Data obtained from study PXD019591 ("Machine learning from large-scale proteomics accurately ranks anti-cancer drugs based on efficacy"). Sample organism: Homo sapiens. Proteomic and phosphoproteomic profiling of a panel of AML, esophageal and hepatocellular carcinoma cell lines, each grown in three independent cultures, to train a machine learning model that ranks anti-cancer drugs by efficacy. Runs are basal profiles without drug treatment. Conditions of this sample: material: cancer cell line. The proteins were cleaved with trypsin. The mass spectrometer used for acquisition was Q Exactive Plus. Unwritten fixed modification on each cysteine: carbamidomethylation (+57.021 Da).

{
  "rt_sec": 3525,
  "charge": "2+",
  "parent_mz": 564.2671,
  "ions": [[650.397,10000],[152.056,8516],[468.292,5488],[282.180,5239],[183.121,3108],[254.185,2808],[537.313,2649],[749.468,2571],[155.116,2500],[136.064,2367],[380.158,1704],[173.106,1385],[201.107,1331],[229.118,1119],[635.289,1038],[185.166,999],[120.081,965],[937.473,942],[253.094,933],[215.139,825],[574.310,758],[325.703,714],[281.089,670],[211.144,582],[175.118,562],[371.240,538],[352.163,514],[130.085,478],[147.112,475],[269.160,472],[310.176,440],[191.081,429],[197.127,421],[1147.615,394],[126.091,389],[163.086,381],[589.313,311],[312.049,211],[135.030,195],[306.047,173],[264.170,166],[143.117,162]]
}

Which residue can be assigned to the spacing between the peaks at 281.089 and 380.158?
A difference of 99.069 is observed; it matches valine (V), residue mass 99.068.

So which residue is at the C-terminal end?
R, that is, arginine.

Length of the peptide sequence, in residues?
9 amino acid residues.

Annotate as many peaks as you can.
175.118 is y1, 197.127 is internal PV, 253.094 is a2, 269.160 is y5-H3PO4(2+), 281.089 is b2, 282.180 is b3-H3PO4, 325.703 is y6-H3PO4(2+), 352.163 is a3, 371.240 is y3, 380.158 is b3, 468.292 is y4, 537.313 is y5-H3PO4, 635.289 is y5, 650.397 is y6-H3PO4, 749.468 is y7-H3PO4

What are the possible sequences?
S(ph)LVIS(ph)PPVR
ID confidence: confident